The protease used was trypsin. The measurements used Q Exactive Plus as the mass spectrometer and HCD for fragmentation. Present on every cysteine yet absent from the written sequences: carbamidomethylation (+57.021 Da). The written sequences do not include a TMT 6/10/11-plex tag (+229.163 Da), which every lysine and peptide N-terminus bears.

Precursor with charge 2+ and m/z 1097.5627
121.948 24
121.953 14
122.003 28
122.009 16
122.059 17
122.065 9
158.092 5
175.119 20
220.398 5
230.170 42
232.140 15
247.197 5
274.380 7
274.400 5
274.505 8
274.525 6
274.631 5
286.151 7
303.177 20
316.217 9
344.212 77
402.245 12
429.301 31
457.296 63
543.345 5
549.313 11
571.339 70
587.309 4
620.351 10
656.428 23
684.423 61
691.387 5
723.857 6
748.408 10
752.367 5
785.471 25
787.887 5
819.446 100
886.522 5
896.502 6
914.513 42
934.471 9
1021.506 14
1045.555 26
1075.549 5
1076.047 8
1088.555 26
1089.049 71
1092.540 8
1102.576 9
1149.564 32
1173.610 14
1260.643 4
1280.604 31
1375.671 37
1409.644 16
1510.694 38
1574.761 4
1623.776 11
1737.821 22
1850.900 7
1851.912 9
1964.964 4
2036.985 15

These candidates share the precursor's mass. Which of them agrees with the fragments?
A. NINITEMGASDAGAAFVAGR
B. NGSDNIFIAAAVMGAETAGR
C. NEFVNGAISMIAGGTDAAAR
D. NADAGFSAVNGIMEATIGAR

A fits best.

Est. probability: 0.99
Peak annotations: 175.119 y1; 232.140 y2; 303.177 y3; 402.245 y4; 549.313 y5; 620.351 y6; 691.387 y7; 748.408 y8; 819.446 y9; 934.471 y10; 1021.506 y11; 1092.540 y12; 1149.564 y13; 1280.604 y14; 1409.644 y15; 1510.694 y16; 1623.776 y17; 1737.821 y18; 1850.900 y19; 344.212 b1; 457.296 b2; 571.339 b3; 684.423 b4; 785.471 b5; 914.513 b6; 1045.555 b7; 1102.576 b8; 1173.610 b9; 1260.643 b10; 1375.671 b11; 1574.761 b14; 158.092 y1-NH3; 286.151 y3-NH3; 896.502 b6-H2O; 316.217 a1; 429.301 a2; 543.345 a3; 656.428 a4; 886.522 a6; 1088.555 p-H2O²⁺; 1089.049 p-NH3²⁺; 230.170 whole tag; 1851.912 y19 iso1